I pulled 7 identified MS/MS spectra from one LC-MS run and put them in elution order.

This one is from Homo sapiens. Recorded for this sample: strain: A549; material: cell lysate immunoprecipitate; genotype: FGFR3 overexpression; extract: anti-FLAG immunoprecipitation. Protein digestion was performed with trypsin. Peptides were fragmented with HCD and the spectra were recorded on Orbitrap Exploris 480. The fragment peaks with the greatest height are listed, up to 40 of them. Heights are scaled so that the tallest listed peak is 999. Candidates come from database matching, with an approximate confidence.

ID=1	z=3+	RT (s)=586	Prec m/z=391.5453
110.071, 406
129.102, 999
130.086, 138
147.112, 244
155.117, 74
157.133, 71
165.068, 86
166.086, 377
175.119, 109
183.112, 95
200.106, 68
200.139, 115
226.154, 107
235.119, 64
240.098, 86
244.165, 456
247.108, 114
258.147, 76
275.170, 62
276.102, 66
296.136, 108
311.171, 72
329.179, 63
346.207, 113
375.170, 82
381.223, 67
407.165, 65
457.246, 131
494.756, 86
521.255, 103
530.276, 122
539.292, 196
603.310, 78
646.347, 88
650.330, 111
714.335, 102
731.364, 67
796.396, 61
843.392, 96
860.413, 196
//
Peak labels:
y1-H2O	129.102
y1-NH3	130.086
y1	147.112
a2	157.133
y2-NH3	258.147
y2	275.170
y3-NH3	329.179
y3	346.207
y4-NH3	457.246
y8++	494.756
y9++	530.276
y5	603.310
y6-NH3	714.335
y6	731.364
y7-NH3	843.392
y7	860.413
Top candidate: LAKEQEQAQK
Chance of being right: 0.99
Other contenders: none in contention
Calculated monoisotopic mass: 1171.6197 Da; Order taken from the database: E6-Q7

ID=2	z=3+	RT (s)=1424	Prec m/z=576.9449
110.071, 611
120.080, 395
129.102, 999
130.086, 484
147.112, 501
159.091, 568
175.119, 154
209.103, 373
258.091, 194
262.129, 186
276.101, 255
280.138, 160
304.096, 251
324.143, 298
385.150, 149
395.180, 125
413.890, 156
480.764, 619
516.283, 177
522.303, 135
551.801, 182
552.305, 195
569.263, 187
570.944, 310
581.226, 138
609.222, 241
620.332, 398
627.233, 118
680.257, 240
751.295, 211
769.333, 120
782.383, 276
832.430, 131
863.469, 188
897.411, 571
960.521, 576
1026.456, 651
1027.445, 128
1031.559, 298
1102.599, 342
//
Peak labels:
imm H	110.071
imm F	120.080
y1-H2O	129.102
y1-NH3	130.086
y1	147.112
imm W	159.091
internal HA	209.103
a2	276.101
internal HAA	280.138
b2	304.096
internal WH	324.143
internal WHA	395.180
y11+++	413.890
y8++	480.764
y9++	516.283
y10++	551.801
y10++ isotope	552.305
precursor-H2O+++	570.944
b4-H2O	609.222
y11++	620.332
b4	627.233
b5-H2O	680.257
b6-H2O	751.295
y7	863.469
y8	960.521
y9	1031.559
y10	1102.599
Top candidate: EC[+71.0371]WHAAPSQRPTFK
Chance of being right: 0.90
Other contenders: none in contention
Further peaks fit a co-eluting peptide: KEDMEYALR (2+, m/z 577.77): y1 175.119, y4 522.303, y6 782.383, y7 897.411, y8 1026.456

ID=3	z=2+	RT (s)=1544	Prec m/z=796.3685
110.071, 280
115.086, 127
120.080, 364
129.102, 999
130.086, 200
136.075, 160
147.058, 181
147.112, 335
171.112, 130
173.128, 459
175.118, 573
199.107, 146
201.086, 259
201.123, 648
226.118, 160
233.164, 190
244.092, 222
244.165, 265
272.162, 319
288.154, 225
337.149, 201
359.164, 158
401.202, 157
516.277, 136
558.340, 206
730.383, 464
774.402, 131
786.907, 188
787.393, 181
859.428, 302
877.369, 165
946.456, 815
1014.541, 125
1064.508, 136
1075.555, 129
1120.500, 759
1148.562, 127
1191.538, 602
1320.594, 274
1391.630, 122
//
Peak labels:
internal AV	171.112
a2	173.128
y1	175.118
internal AE	201.086
b2	201.123
a3	244.165
b3	272.162
b4	401.202
y5	558.340
y7	730.383
y8	859.428
y9	946.456
y10	1120.500
y11	1191.538
y12	1320.594
y13	1391.630
Top candidate: SLAEAC[+71.0371]SEGDVNAVR
Chance of being right: 0.90
Other contenders: none in contention

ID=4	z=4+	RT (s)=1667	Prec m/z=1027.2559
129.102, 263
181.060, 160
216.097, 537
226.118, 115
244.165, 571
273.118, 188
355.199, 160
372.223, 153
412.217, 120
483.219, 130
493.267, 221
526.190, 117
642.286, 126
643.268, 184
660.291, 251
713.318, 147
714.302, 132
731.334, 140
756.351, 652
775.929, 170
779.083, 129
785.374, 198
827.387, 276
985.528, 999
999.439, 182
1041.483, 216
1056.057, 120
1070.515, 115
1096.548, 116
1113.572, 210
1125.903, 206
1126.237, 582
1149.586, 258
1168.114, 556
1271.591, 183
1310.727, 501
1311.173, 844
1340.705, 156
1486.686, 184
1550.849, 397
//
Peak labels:
y1-H2O	129.102
b2	216.097
internal PQ	226.118
y2	244.165
b3	273.118
y3-NH3	355.199
y3	372.223
internal PGEK	412.217
internal PQQE	483.219
y9++	493.267
b7-H2O	642.286
b7-NH3	643.268
b7	660.291
b8-H2O	713.318
b8-NH3	714.302
b8	731.334
y15++	775.929
y22+++	779.083
y9	985.528
y32+++	1125.903
y32+++ isotope	1126.237
y33+++	1149.586
y22++	1168.114
y13	1340.705
b15	1486.686
y15	1550.849
Top candidate: SQGSSNVAPGEKQTDPSTPQQESSKPLGGIQPSSQTIQPK
Chance of being right: 0.90
Other contenders: none in contention
Calculated monoisotopic mass: 4105.0200 Da; Order taken from the database: S1-Q2, S4-V7, P9-D15, P16-T18, P19-K25, P26-L27, G28-Q31, P32-I37, P39-K40

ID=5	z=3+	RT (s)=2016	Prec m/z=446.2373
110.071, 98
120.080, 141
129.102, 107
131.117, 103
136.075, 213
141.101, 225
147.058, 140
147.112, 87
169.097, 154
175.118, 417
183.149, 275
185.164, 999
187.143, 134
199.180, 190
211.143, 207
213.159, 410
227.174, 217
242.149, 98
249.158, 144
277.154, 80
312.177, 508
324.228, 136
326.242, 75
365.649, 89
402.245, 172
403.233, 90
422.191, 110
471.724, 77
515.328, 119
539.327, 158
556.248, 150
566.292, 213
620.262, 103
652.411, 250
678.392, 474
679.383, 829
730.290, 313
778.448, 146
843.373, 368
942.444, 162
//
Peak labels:
imm H	110.071
a2	141.101
b2	169.097
y1	175.118
y2	312.177
internal PLL	324.228
internal LLV	326.242
y5++	365.649
y6++	422.191
y7++	471.724
y4	556.248
y5	730.290
y6	843.373
y7	942.444
Top candidate: APLLVLC[+71.0371]EDHR
Chance of being right: 0.90
Other contenders: none in contention

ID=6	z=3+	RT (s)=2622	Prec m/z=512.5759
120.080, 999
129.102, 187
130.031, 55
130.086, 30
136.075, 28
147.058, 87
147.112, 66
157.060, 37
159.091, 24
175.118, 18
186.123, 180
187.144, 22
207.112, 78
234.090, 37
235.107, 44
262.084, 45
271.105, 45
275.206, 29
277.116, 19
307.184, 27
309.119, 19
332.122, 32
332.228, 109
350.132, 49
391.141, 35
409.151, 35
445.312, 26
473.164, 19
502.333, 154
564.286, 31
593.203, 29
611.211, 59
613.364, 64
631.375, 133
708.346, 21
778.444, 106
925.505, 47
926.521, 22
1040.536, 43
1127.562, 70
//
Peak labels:
imm F	120.080
y1-H2O	129.102
y1-NH3	130.086
a1	147.058
y1	147.112
internal GK	186.123
internal SF-CO	207.112
a2	234.090
internal SF	235.107
b2	262.084
y2	275.206
internal FE	277.116
y6-H2O++	307.184
internal FSD-H2O	332.122
y3	332.228
internal FSD	350.132
b3-H2O	391.141
b3	409.151
y4	445.312
y5	502.333
y10++	564.286
b5-H2O	593.203
b5	611.211
y6-H2O	613.364
y6	631.375
y7	778.444
y8	925.505
y9	1040.536
y10	1127.562
Top candidate: C[+71.0371]SFSDFFEGIGKK
Chance of being right: 0.90
Other contenders: none in contention

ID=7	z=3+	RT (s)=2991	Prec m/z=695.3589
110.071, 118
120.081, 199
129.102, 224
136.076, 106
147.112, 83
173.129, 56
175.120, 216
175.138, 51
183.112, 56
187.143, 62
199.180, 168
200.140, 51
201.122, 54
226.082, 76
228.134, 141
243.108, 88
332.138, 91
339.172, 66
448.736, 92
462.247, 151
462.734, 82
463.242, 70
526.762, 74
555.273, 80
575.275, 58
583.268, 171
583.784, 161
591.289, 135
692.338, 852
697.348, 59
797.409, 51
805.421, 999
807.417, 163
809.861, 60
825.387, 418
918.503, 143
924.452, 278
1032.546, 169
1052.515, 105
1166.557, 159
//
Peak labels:
imm H	110.071
y1	175.120
internal VQ-CO	200.140
internal VQ	228.134
internal QN	243.108
y2-NH3	332.138
y3	462.247
b8++	462.734
b9++	526.762
b10-NH3++	575.275
b5	583.268
b10++	583.784
y4	591.289
y5	692.338
y6	805.421
b7	825.387
y7	918.503
b8	924.452
y8	1032.546
b9	1052.515
b10	1166.557
Top candidate: TGC[+71.0371]HLLEVQNIITELC[+71.0371]R
Chance of being right: 0.90
Other contenders: none in contention